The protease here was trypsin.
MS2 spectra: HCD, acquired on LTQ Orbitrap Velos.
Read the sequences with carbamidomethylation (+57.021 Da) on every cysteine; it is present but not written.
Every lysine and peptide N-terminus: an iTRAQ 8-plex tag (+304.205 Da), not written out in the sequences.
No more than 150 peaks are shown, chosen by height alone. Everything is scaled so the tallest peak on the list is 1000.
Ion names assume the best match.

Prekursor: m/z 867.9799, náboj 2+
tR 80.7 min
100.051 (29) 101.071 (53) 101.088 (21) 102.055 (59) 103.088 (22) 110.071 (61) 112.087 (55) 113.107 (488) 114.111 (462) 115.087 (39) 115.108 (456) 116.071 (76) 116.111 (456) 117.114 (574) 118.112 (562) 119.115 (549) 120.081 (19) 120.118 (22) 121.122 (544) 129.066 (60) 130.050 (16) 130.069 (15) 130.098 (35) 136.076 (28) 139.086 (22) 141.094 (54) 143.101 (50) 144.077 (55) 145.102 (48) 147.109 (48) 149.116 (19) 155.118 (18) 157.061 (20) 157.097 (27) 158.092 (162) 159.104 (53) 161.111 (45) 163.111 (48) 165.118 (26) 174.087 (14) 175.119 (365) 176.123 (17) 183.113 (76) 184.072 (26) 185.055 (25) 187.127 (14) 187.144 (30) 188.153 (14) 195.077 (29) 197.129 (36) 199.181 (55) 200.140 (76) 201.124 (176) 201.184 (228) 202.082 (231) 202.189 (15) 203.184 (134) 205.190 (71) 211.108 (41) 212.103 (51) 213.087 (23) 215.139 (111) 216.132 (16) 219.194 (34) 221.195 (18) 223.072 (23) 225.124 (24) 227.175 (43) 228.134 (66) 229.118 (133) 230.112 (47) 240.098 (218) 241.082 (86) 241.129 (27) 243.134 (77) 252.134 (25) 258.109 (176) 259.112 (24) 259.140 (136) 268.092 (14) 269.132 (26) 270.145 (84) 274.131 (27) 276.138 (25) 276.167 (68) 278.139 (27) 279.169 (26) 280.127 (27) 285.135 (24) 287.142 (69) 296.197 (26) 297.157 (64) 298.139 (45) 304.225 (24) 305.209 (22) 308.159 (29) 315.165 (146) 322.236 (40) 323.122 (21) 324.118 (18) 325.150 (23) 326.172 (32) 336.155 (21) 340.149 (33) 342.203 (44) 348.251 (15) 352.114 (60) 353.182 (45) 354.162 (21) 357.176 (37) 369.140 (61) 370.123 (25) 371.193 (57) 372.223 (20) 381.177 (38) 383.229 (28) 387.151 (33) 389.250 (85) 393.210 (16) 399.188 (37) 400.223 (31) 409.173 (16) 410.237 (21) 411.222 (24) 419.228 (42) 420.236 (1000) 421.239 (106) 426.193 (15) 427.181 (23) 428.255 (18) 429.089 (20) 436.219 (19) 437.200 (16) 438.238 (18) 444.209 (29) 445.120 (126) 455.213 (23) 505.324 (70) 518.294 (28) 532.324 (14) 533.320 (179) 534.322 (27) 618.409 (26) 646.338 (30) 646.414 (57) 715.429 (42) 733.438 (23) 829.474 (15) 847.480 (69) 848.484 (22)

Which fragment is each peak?
Imm-Q (101.071); Imm-E (102.055); Imm-R-NH3 (112.087); reporter (113.107); reporter (114.111); reporter (115.108); reporter (116.111); reporter (117.114); reporter (118.112); reporter (119.115); reporter (120.118); reporter (121.122); y1-NH3 (158.092); y1 (175.119); y1 13C (176.123); y2-NH3 (259.140); y2 (276.167); int. LSN-H2O (297.157); whole tag (305.209); int. LSN (315.165); int. LEQ-H2O (353.182); int. NLE (357.176); int. EQE-H2O (369.140); int. LEQ (371.193); y3-NH3 (372.223); int. EQE (387.151); y3 (389.250); b1 (420.236); b1 13C (421.239); int. LLSN (428.255); int. SNLE (444.209); a2 (505.324); y4 (518.294); b2 (533.320); b2 13C (534.322); a3 (618.409); b3 (646.414); b4-H2O (715.429); b4 (733.438); b5-H2O (829.474); b5 (847.480); b5 13C (848.484)

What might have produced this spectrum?
  DLLSNLEQEITR - 99%

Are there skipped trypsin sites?
It has none.

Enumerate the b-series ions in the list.
b1, b2, b3, b4 and b5.